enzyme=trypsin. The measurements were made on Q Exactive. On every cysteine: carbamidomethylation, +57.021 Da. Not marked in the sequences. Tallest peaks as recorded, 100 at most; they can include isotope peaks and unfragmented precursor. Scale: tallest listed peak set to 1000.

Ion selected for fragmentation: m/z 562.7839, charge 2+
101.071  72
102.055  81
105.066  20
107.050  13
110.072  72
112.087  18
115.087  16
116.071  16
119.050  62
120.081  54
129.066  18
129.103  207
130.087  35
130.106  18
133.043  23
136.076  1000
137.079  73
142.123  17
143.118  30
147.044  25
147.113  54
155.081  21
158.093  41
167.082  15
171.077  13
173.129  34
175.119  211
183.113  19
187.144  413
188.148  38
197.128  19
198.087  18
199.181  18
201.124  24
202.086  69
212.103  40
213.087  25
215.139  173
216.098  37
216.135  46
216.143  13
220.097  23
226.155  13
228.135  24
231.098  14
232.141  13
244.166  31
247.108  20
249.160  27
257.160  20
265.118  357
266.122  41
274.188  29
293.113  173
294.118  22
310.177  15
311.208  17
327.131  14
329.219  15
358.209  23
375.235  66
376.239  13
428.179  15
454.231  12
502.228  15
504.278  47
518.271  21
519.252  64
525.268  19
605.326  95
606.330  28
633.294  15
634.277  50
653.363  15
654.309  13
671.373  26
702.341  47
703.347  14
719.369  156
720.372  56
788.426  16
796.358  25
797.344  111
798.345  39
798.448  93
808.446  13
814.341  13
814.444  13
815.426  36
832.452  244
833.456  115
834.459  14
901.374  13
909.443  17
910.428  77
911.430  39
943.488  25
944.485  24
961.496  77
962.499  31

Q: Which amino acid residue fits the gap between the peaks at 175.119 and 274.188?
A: The match is valine (V): gap 99.069, residue mass 99.068.

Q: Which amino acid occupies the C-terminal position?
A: It is arginine (R).

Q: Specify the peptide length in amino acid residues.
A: Number of residues: 9.

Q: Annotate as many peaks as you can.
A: {"175.119": "y1 +R", "274.188": "y2 +V", "375.235": "y3 +T", "504.278": "y4 +E", "605.326": "y5 +T", "719.369": "y6 +N", "832.452": "y7 +L", "961.496": "y8 +E", "293.113": "b2 +YE", "158.093": "y1-NH3", "257.160": "y2-NH3", "358.209": "y3-NH3", "702.341": "y6-NH3", "814.444": "y7-H2O", "815.426": "y7-NH3", "943.488": "y8-H2O", "502.228": "b4-H2O", "265.118": "a2", "173.129": "int TV-CO", "183.113": "int TV-H2O", "198.087": "int NT-H2O", "201.124": "int TV", "213.087": "int TE-H2O", "216.098": "int NT", "228.135": "int LN", "231.098": "int TE", "102.055": "immonium E", "112.087": "immonium R-NH3", "136.076": "immonium Y", "137.079": "immonium Y isotope", "266.122": "a2 isotope", "294.118": "b2 isotope", "376.239": "y3 isotope", "606.330": "y5 isotope", "703.347": "y6-NH3 isotope", "720.372": "y6 isotope", "833.456": "y7 isotope", "834.459": "y7 2nd isotope", "944.485": "y8-H2O isotope", "962.499": "y8 isotope"}

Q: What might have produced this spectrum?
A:
1) YELNTETVR | 0.99

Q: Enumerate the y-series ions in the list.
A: y1, y2, y3, y4, y5, y6, y7 and y8.

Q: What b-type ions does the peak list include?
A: b2.